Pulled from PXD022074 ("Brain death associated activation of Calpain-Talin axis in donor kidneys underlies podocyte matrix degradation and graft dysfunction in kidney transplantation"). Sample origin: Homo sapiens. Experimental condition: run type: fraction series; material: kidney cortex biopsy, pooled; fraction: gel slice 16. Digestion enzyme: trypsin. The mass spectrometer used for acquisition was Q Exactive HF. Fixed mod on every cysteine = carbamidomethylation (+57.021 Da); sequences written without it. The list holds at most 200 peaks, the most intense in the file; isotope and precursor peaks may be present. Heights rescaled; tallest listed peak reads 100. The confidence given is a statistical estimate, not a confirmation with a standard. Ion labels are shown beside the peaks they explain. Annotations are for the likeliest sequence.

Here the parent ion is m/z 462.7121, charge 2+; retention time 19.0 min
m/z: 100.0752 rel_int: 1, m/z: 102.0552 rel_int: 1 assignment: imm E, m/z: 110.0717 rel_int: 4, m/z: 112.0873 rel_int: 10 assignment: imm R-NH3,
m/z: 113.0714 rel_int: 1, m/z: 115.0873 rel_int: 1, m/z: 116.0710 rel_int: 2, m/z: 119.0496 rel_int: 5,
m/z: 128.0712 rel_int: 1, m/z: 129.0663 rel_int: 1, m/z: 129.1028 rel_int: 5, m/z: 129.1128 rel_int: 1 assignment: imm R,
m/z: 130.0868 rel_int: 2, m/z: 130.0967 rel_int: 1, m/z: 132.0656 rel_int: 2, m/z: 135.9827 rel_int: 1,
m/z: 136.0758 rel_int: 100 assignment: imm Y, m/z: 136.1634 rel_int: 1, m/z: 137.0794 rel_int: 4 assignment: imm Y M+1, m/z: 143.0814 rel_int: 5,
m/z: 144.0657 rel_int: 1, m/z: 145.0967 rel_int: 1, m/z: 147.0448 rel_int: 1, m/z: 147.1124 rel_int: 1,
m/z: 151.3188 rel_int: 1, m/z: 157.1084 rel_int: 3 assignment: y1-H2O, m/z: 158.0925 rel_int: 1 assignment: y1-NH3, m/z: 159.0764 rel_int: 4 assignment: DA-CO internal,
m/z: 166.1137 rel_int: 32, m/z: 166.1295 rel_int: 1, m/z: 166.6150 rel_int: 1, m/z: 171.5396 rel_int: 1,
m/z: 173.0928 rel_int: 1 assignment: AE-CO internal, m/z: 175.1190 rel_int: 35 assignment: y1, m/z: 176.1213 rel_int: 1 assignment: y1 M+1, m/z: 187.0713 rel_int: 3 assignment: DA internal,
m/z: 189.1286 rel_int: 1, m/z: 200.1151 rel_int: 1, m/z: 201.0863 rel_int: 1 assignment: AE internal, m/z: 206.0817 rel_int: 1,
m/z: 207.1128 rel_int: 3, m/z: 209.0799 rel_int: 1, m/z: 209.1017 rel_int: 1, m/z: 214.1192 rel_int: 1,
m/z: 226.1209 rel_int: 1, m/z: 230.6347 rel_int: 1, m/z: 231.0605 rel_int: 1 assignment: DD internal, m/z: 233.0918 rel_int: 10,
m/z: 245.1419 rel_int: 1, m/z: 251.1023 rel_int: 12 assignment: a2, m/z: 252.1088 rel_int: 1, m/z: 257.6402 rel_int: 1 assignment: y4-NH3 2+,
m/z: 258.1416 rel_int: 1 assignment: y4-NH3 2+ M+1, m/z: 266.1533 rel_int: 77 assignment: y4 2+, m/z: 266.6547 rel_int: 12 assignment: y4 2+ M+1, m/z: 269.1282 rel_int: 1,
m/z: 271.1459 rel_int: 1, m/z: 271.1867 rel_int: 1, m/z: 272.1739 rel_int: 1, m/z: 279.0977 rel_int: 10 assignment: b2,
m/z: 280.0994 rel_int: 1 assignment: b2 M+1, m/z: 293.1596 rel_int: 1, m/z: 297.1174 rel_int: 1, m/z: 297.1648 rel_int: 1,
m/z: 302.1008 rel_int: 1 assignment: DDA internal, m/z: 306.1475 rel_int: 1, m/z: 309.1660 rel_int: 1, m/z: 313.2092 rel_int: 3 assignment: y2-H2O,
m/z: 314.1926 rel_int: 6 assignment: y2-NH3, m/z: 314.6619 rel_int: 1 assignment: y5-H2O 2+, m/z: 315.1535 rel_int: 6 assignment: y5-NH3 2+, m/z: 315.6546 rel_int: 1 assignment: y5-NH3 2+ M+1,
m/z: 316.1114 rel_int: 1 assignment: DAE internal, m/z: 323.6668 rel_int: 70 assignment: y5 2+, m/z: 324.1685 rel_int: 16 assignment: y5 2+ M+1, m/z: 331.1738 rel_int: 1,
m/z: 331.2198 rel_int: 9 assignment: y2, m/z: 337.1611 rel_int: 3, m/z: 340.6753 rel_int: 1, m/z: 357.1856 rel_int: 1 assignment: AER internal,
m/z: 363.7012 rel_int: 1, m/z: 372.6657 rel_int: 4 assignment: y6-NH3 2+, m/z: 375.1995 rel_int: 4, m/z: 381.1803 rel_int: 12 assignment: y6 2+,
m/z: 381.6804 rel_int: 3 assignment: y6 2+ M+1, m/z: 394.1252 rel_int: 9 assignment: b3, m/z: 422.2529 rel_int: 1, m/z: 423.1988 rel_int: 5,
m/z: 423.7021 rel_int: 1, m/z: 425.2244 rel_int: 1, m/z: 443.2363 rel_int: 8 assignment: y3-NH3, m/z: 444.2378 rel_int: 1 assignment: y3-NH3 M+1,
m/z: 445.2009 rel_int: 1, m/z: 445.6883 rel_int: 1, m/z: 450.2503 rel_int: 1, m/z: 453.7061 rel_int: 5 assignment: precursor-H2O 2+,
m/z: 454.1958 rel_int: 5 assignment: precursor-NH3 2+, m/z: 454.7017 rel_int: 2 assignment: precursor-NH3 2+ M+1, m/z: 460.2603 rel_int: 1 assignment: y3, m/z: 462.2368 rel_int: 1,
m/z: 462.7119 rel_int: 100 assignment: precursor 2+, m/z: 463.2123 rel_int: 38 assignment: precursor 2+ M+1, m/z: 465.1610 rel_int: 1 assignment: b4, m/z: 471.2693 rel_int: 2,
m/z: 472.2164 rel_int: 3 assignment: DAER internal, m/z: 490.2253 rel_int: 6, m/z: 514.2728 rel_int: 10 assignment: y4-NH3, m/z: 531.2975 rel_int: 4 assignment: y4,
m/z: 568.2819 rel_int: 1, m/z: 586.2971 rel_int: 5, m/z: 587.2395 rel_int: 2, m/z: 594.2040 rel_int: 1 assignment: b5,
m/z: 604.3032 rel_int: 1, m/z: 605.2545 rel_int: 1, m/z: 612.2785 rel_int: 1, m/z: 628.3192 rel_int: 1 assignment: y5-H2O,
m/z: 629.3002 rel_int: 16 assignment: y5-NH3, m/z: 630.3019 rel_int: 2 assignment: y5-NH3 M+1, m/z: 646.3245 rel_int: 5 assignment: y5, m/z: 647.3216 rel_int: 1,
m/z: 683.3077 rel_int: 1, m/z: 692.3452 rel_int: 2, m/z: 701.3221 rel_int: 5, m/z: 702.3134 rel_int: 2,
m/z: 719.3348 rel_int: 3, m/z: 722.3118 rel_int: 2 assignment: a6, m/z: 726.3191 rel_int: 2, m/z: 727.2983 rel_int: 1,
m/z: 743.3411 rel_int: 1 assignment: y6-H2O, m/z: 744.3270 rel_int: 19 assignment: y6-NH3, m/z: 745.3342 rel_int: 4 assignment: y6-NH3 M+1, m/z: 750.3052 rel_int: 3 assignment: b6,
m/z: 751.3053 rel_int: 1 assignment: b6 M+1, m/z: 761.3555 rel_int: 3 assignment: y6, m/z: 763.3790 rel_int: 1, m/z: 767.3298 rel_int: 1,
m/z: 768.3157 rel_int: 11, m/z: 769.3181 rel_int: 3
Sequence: YDDAERR - 0.99
Modified residues: none
Calculated mass: 923.4097 Da
Precursor error: -0.1 ppm
Backbone bonds with an ion: 6 of 6
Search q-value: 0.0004
Source protein: Elongation factor 1-delta (EEF1D, P29692)
Residues: 18-24
Neutral mass: 923.410 Da
Residues the ladder does not order: none